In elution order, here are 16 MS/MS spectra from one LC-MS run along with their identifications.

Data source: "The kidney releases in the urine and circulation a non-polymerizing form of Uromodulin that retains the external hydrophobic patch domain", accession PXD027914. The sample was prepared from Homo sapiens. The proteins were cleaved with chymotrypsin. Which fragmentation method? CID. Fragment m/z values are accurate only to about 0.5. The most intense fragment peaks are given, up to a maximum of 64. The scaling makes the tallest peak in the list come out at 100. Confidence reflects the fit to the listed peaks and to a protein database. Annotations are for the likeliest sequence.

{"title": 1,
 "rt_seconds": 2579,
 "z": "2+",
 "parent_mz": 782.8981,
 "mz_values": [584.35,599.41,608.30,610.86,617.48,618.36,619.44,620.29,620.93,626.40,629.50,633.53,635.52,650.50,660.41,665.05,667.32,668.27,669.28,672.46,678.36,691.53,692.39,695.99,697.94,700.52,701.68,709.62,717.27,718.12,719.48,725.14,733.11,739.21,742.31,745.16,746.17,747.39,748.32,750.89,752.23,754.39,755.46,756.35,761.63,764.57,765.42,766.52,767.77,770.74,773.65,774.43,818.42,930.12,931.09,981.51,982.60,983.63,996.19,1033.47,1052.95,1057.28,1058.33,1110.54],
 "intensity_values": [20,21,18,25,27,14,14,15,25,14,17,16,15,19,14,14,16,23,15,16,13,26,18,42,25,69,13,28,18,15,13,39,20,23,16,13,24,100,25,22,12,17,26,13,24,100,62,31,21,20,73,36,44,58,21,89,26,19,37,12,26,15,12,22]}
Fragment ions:
m/z 650.50: y6
m/z 747.39: y7 +P
m/z 981.51: y9 +PH
m/z 1110.54: y10 +E
m/z 584.35: b6
m/z 818.42: b8 +PH
m/z 700.52: b14++
m/z 773.65: p-H2O++
m/z 748.32: y7 isotope
m/z 982.60: y9 isotope
Candidate: GLGVQEPHPGERAAF [99%]
Calculated monoisotopic mass: 1563.7794 Da; Protein match: Nicotinate phosphoribosyltransferase (NAPRT, Q6XQN6)

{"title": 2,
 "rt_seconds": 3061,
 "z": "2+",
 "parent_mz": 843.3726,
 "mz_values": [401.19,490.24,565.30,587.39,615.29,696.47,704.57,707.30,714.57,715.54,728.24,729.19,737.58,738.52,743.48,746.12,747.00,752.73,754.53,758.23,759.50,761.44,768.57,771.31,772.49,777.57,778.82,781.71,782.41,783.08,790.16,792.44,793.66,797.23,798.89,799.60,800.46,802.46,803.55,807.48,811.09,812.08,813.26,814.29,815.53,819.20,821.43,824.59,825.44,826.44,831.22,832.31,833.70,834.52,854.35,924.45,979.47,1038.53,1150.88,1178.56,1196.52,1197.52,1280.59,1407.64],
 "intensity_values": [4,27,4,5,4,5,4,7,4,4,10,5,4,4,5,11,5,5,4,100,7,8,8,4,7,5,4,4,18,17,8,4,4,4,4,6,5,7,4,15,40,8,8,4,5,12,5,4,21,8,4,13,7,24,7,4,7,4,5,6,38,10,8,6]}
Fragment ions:
m/z 490.24: y5
m/z 832.31: y9
m/z 979.47: y10 +F
m/z 1280.59: y13 +PGM[+15.9949]
m/z 707.30: b7
m/z 854.35: b8 +F
m/z 1038.53: b10 +PS
m/z 1196.52: b12 +GT
m/z 1407.64: b15 +PGG
m/z 1178.56: b12-H2O
m/z 834.52: p-H2O++
m/z 1197.52: b12 isotope
Candidate: GHPNPGM[+15.9949]FPSGTPGGPY [90%]
Calculated monoisotopic mass: 1684.7304 Da; Protein match: Peflin (PEF1, Q9UBV8)

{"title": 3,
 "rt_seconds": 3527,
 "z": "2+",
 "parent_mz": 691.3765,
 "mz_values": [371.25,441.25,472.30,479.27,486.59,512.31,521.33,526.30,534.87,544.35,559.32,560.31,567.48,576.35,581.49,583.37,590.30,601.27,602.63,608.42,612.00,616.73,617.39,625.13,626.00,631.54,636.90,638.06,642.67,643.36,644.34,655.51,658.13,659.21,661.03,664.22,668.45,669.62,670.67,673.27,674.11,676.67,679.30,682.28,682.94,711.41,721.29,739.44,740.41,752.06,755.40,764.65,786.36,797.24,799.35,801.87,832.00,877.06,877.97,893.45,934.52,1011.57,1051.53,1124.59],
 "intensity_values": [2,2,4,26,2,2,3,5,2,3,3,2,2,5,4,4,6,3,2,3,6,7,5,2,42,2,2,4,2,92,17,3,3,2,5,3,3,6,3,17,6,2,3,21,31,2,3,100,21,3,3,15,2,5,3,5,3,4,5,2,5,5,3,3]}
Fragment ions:
m/z 643.36: y7
m/z 799.35: y9 +GV
m/z 1011.57: y11 +PD
m/z 1124.59: y12 +L
m/z 371.25: b3 +TRL
m/z 583.37: b5 +PD
m/z 739.44: b7 +GV
m/z 893.45: b9 +PG
m/z 1051.53: b11 +GT
m/z 626.00: b13++ +QA
m/z 472.30: y5-NH3
m/z 682.28: p-H2O++
m/z 644.34: y7 isotope
m/z 740.41: b7 isotope
Candidate: TRLPDGVPGGTQAL [99%]
Calculated monoisotopic mass: 1380.7361 Da; Protein match: Insulin-like growth factor-binding protein complex acid labile subunit (IGFALS, P35858)

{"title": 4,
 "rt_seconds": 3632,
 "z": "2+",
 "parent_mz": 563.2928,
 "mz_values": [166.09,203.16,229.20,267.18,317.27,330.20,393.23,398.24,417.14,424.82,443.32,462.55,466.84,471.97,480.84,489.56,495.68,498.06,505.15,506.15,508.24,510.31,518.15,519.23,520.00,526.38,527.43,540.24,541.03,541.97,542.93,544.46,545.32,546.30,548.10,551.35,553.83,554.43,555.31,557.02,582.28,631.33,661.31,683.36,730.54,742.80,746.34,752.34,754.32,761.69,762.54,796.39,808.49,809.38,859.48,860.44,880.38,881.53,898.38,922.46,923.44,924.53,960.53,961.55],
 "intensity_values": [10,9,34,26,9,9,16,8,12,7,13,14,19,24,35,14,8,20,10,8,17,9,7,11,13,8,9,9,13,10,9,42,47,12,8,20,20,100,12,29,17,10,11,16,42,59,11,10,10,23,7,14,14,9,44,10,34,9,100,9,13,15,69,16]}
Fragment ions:
m/z 166.09: y1 +F
m/z 267.18: y2 +T
m/z 582.28: y5 +SDL
m/z 683.36: y6 +T
m/z 796.39: y7 +L
m/z 924.53: y8 +K
m/z 520.00: y9++ +N
m/z 330.20: b3 +SNK
m/z 443.32: b4 +L
m/z 544.46: b5 +T
m/z 631.33: b6 +S
m/z 746.34: b7 +D
m/z 859.48: b8 +L
m/z 960.53: b9 +T
m/z 480.84: b9++
m/z 526.38: b5-H2O
m/z 554.43: p-H2O++
m/z 860.44: b8 isotope
m/z 961.55: b9 isotope
Candidate: SNKLTSDLTF [99%]
Calculated monoisotopic mass: 1124.5714 Da; Protein match: Beta-hexosaminidase subunit alpha (HEXA, P06865)

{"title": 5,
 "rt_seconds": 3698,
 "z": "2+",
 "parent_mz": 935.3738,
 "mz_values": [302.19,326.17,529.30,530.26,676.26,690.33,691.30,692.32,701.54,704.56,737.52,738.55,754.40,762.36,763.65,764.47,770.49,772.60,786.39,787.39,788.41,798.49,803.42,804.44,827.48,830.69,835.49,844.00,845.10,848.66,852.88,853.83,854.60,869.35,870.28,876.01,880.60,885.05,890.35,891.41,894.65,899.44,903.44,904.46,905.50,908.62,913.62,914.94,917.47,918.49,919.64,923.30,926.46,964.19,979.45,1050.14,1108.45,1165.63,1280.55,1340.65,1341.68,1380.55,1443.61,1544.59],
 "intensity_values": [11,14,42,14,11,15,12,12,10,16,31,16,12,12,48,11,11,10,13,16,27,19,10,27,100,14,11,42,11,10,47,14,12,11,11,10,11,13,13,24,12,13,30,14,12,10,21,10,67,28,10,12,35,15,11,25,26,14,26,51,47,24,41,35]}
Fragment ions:
m/z 326.17: y2 +C[+57.0215]F
m/z 762.36: y6
m/z 891.41: y7 +E
m/z 1380.55: y11
m/z 979.45: b8
m/z 1108.45: b9 +E
m/z 1165.63: b10 +G
m/z 1280.55: b11 +D
m/z 1443.61: b12 +Y
m/z 1544.59: b13 +T
m/z 529.30: b5-H2O
m/z 676.26: b6-H2O
m/z 852.88: b14++ or y14-H2O++
m/z 926.46: p-H2O++
Candidate: FNEVGM[+15.9949]REEGDYTC[+57.0215]F [99%]
Calculated monoisotopic mass: 1868.7346 Da; Protein match: Matrix-remodeling-associated protein 5 (MXRA5, Q9NR99)

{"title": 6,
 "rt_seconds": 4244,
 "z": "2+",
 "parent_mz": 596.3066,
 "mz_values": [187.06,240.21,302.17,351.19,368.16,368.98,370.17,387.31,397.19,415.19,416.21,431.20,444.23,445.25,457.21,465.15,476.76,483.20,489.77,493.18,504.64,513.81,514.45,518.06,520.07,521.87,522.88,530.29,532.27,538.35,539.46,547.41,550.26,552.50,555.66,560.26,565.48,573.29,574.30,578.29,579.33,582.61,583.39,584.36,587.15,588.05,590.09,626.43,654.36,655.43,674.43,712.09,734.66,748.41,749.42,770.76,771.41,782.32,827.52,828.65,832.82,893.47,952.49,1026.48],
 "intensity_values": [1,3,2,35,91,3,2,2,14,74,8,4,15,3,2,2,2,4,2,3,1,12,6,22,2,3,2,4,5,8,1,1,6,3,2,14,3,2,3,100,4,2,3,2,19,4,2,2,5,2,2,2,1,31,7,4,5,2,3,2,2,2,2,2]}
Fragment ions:
m/z 538.35: y4
m/z 748.41: y6 +PI
m/z 952.49: y8 +GF
m/z 240.21: b2 +[-17.0265]-QK
m/z 444.23: b4 +GF
m/z 654.36: b6 +PI
m/z 1026.48: b9 +KED
m/z 513.81: b9++
m/z 587.15: p-H2O++
m/z 445.25: b4 isotope
m/z 539.46: y4 isotope
m/z 655.43: b6 isotope
m/z 749.42: y6 isotope
Candidate: [-17.0265]-QKGFPIKEDF [98%]
Calculated monoisotopic mass: 1190.5972 Da; Protein match: Alpha-2-antiplasmin (SERPINF2, P08697)

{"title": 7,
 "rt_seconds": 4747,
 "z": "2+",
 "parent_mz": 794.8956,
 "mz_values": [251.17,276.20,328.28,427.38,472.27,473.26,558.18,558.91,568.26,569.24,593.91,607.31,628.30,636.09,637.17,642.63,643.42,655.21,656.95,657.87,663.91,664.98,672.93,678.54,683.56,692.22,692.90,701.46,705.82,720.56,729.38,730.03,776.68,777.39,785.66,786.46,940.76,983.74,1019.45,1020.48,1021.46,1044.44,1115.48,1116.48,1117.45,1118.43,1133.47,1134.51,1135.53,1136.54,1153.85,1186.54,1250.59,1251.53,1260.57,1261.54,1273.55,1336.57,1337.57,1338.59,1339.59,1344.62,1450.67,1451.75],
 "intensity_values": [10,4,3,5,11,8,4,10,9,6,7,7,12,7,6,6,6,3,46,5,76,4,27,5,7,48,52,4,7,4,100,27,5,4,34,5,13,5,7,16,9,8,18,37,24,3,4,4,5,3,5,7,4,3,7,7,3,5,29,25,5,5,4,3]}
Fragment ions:
m/z 472.27: b5
m/z 701.46: b7 +TQ
m/z 1044.44: b10 +DEV
m/z 1115.48: b11 +A
m/z 1273.55: b13 +AS
m/z 1344.62: b14 +A
m/z 785.66: p-H2O++
Candidate: QGAQSTQDEVAASAIL [90%]
Calculated monoisotopic mass: 1587.7740 Da

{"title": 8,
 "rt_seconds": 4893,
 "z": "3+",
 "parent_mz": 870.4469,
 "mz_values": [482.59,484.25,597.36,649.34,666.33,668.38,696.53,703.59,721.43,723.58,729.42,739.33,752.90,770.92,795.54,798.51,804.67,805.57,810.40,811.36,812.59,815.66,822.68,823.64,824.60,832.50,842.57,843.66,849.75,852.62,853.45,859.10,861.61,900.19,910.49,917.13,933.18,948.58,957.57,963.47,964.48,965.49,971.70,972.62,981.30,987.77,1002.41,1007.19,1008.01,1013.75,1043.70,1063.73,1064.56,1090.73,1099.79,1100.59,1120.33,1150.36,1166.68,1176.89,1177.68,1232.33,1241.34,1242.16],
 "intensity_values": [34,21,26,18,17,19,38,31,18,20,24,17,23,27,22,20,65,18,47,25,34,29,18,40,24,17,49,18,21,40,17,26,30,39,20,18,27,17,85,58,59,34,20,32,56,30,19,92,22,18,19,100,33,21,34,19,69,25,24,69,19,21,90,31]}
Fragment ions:
m/z 910.49: y7
m/z 842.57: y14++
m/z 900.19: y15++ +D
m/z 957.57: y16++ +D
m/z 1007.19: y17++ +V
m/z 1063.73: y18++ +L
m/z 1120.33: y19++ +I
m/z 1176.89: y20++ +I
m/z 1241.34: y21++ +E
m/z 484.25: b4
m/z 597.36: b5 +L
m/z 696.53: b6 +V
m/z 729.42: b13++
m/z 1099.79: b19++
m/z 1150.36: b20++ +T
m/z 810.40: b21+++ +E
m/z 1090.73: b19-H2O++
Candidate: KEIILVDDNSSNEELKEKLTEY [99%]
Calculated monoisotopic mass: 2608.3120 Da; Protein match: Polypeptide N-acetylgalactosaminyltransferase 18 (GALNT18, Q6P9A2)

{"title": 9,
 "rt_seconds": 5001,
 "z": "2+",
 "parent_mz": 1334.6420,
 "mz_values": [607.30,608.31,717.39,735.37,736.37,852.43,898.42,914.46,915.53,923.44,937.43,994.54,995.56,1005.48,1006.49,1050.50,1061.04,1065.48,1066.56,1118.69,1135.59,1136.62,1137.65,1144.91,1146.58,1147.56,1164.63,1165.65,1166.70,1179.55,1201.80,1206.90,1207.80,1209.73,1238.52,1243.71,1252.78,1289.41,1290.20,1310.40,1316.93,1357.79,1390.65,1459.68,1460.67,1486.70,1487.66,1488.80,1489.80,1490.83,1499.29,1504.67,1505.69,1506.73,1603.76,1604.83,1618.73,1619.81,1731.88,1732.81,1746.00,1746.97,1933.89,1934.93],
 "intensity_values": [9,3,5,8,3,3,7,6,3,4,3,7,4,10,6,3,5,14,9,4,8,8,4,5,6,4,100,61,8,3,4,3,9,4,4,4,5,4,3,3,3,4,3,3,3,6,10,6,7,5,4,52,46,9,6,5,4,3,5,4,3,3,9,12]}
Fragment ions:
m/z 607.30: y5
m/z 735.37: y6 +Q
m/z 937.43: y8 +SD
m/z 1050.50: y9 +L
m/z 1179.55: y10 +E
m/z 1504.67: y13 +PEV
m/z 1603.76: y14 +V
m/z 1209.73: y23++
m/z 852.43: b8
m/z 923.44: b9 +A
m/z 994.54: b10 +A
m/z 1065.48: b11 +A
m/z 1164.63: b12 +V
m/z 1489.80: b15 +PEV
m/z 1618.73: b16 +E
m/z 1731.88: b17 +L
m/z 1933.89: b19 +SD
m/z 717.39: y6-H2O
m/z 1486.70: y13-H2O
m/z 1487.66: y13-NH3
m/z 1146.58: b12-H2O
m/z 1243.71: b13-H2O
m/z 1135.59: b22-H2O++
m/z 608.31: y5 isotope
m/z 736.37: y6 isotope
m/z 995.56: b10 isotope
m/z 1066.56: b11 isotope
m/z 1165.65: b12 isotope
m/z 1488.80: y13-NH3 isotope
m/z 1490.83: b15 isotope
m/z 1505.69: y13 isotope
m/z 1604.83: y14 isotope
m/z 1619.81: b16 isotope
m/z 1732.81: b17 isotope
m/z 1934.93: b19 isotope
Candidate: HIGEKGTEAAAVPEVELSDQPENTF [99%]
Calculated monoisotopic mass: 2667.2664 Da; Protein match: Thyroxine-binding globulin (SERPINA7, P05543)

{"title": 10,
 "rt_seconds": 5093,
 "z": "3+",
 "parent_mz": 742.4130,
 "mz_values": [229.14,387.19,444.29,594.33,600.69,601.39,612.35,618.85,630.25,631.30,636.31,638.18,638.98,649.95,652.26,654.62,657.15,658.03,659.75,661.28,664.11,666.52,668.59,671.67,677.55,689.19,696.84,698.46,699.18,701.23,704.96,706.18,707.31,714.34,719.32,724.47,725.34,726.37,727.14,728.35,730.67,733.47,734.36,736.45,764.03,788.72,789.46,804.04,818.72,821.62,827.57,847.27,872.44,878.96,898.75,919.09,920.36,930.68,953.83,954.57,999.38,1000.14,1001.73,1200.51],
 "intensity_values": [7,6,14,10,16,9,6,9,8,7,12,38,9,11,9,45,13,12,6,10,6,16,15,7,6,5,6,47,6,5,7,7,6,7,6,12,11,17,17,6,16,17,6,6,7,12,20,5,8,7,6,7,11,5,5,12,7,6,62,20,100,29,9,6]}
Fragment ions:
m/z 229.14: y2 +PL
m/z 706.18: y13++
m/z 804.04: y15++ +PV
m/z 872.44: y16++ +H
m/z 930.68: b8
m/z 600.69: b10++ +RL
m/z 818.72: b14++
m/z 847.27: b15++ +G
m/z 594.33: b16+++ +S
m/z 919.09: b17++ +G
m/z 999.38: b18++ +C[+57.0215]
m/z 666.52: b18+++
m/z 601.39: b5-H2O
m/z 698.46: b6-H2O
Candidate: VIRIHPVDRLPPELGSGC[+57.0215]PL [90%]
Calculated monoisotopic mass: 2224.2150 Da; Protein match: FRAS1-related extracellular matrix protein 2 (FREM2, Q5SZK8)

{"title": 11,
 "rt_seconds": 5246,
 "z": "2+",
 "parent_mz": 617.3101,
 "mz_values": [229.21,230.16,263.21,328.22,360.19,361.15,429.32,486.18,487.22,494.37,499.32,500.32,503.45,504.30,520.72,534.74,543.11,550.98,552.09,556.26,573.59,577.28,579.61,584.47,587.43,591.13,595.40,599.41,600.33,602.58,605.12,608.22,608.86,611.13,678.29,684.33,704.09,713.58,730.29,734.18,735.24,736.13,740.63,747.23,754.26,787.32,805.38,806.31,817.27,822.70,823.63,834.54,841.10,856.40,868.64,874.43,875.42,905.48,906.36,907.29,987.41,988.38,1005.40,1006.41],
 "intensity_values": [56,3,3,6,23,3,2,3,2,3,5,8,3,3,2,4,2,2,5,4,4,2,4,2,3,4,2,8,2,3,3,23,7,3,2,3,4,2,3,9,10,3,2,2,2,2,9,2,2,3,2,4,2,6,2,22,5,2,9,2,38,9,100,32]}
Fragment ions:
m/z 263.21: y2 +PF
m/z 360.19: y3 +P
m/z 591.13: y6 +SGS
m/z 735.24: y8 +GS
m/z 905.48: y10 +GL
m/z 499.32: b6
m/z 556.26: b7 +G
m/z 730.29: b9 +SS
m/z 787.32: b10 +G
m/z 874.43: b11 +S
m/z 856.40: b11-H2O
m/z 608.22: p-H2O++
m/z 361.15: y3 isotope
m/z 736.13: y8 isotope
m/z 875.42: b11 isotope
Candidate: SLGAGLGSSGSPPF [99%]
Calculated monoisotopic mass: 1232.6037 Da; Protein match: Protocadherin-16 (DCHS1, Q96JQ0)

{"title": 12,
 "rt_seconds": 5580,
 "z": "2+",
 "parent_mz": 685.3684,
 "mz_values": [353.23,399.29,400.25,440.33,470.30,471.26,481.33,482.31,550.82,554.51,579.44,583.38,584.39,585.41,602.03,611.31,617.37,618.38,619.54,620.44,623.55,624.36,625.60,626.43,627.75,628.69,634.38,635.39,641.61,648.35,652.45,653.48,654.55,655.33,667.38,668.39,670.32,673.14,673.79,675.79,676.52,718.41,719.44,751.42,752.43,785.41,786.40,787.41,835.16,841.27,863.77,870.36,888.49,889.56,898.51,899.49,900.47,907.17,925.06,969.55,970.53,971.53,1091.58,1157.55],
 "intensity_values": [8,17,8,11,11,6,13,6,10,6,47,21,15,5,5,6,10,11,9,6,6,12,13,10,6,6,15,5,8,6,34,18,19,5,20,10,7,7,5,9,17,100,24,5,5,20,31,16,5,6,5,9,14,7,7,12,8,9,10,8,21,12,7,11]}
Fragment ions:
m/z 718.41: y5
m/z 888.49: y7 +GI
m/z 550.82: y9++ +PD
m/z 1157.55: y10 +G
m/z 579.44: y10++
m/z 652.45: b7
m/z 634.38: b7-H2O
m/z 676.52: p-H2O++
m/z 635.39: b7-H2O isotope
m/z 653.48: b7 isotope
m/z 719.44: y5 isotope
m/z 889.56: y7 isotope
Candidate: LVGPDGIPIM[+15.9949]RW [99%]
Calculated monoisotopic mass: 1368.7224 Da; Protein match: Glutathione peroxidase 3 (GPX3, P22352)

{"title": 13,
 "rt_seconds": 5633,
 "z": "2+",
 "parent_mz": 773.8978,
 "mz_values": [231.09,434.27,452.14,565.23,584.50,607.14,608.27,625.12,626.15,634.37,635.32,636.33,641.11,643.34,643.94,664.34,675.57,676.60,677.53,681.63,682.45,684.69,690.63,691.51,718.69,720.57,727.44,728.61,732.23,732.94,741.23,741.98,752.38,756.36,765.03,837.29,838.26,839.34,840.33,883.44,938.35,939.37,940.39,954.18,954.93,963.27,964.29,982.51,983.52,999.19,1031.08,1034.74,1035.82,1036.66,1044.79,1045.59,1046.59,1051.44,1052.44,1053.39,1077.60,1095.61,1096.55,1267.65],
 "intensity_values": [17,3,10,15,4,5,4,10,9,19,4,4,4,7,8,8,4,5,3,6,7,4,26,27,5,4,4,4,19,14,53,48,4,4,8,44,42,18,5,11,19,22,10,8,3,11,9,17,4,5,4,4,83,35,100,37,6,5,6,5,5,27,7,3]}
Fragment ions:
m/z 452.14: y5
m/z 565.23: y6 +I
m/z 664.34: y7 +V
m/z 883.44: b8
m/z 982.51: b9 +V
m/z 1095.61: b10 +I
m/z 1267.65: b12 +GD
m/z 634.37: b12++
m/z 691.51: b14++ +GG
m/z 752.38: b7-H2O
m/z 1077.60: b10-H2O
m/z 765.03: p-H2O++
m/z 983.52: b9 isotope
m/z 1096.55: b10 isotope
Candidate: ERLNAGEIVIGDGGF [99%]
Calculated monoisotopic mass: 1545.7787 Da; Protein match: Betaine--homocysteine S-methyltransferase 1 (BHMT, Q93088)

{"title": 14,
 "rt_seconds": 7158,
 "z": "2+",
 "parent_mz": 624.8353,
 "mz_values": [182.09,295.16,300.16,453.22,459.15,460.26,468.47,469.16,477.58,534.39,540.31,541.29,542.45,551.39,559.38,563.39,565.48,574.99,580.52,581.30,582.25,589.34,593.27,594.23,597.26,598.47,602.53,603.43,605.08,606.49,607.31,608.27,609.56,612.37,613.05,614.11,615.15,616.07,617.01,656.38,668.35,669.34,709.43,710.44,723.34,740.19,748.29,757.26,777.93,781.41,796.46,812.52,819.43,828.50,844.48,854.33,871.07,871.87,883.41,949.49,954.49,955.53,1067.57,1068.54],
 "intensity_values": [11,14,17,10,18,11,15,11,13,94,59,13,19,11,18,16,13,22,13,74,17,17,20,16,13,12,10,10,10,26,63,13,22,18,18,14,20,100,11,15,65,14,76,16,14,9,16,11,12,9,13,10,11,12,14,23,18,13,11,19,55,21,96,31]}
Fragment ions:
m/z 182.09: y1 +Y
m/z 295.16: y2 +L
m/z 453.22: y4 +SA
m/z 540.31: y5 +S
m/z 668.35: y6 +Q
m/z 781.41: y7 +I
m/z 949.49: y9 +PA
m/z 300.16: b2 +IW
m/z 581.30: b5 +PAI
m/z 709.43: b6 +Q
m/z 796.46: b7 +S
m/z 883.41: b8 +S
m/z 954.49: b9 +A
m/z 1067.57: b10 +L
m/z 563.39: b5-H2O
m/z 616.07: p-H2O++
m/z 541.29: y5 isotope
m/z 582.25: b5 isotope
m/z 669.34: y6 isotope
m/z 710.44: b6 isotope
m/z 955.53: b9 isotope
m/z 1068.54: b10 isotope
Candidate: IWPAIQSSALY [99%]
Calculated monoisotopic mass: 1247.6550 Da; Protein match: Argininosuccinate synthase (ASS1, P00966)

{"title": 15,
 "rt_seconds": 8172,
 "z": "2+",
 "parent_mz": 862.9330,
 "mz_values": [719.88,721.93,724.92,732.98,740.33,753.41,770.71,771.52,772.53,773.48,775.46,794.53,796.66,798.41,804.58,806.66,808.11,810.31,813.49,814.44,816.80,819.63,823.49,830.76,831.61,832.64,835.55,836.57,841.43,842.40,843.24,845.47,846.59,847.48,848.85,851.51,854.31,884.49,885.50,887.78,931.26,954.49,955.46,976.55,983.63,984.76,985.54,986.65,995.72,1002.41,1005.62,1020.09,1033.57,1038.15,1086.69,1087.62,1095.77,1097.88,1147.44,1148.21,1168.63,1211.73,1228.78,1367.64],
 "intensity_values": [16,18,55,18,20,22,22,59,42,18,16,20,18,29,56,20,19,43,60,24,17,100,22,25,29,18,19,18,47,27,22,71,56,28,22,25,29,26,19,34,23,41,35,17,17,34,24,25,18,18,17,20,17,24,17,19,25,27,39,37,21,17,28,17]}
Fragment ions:
m/z 740.33: y7
m/z 841.43: y8 +T
m/z 954.49: y9 +I
m/z 1211.73: y12 +SGI
m/z 771.52: b8
m/z 884.49: b9 +I
m/z 1086.69: b11 +TT
m/z 753.41: b8-H2O
m/z 842.40: y8 isotope
m/z 885.50: b9 isotope
Candidate: SIDPTSGIITTAASLDY [90%]
Calculated monoisotopic mass: 1723.8516 Da; Protein match: Protocadherin-16 (DCHS1, Q96JQ0)

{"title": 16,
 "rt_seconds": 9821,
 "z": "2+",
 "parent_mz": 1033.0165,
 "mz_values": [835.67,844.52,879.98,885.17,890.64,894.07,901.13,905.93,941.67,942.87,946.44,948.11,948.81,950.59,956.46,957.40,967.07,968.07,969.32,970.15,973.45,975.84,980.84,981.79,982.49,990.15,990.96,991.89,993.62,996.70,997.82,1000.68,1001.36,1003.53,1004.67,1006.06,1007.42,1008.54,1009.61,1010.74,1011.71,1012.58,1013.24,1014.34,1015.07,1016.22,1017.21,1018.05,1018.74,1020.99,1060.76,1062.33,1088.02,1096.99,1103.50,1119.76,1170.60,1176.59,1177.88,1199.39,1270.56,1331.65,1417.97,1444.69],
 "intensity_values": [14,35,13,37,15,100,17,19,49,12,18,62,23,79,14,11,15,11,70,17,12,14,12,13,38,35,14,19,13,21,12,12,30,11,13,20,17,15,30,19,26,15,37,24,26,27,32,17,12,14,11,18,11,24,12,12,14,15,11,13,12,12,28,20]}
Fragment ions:
m/z 890.64: y7
m/z 1176.59: y10 +NGD
m/z 1003.53: b9
m/z 1331.65: b12 +GDR
m/z 1444.69: b13 +I
m/z 844.52: b15++ +QD
m/z 894.07: b16++ +V
m/z 950.59: b17++ +L
Candidate: DFLAVDDINGDRIQDVLF [99%]
Calculated monoisotopic mass: 2064.0164 Da; Protein match: Protein FAM234A (FAM234A, Q9H0X4)